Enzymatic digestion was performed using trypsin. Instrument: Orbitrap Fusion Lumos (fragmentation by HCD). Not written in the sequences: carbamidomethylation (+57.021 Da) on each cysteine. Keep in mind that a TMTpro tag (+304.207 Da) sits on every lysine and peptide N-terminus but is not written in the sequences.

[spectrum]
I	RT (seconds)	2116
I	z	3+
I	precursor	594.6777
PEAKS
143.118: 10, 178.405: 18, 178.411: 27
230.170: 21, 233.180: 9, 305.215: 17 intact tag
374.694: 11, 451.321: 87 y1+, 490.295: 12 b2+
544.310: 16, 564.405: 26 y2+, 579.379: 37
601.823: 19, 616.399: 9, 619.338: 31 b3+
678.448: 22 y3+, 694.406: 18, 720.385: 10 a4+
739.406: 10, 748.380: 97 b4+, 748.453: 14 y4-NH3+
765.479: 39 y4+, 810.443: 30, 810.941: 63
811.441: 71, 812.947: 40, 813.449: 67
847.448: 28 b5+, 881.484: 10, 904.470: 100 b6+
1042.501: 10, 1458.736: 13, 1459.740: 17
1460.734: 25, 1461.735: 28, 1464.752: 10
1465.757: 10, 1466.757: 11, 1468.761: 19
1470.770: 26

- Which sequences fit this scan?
  ANEEVGISNLK (confidence 0.99)

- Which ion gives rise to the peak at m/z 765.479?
  m/z 765.479 is y4+: the last 4 residues (SNLK), charge 1+.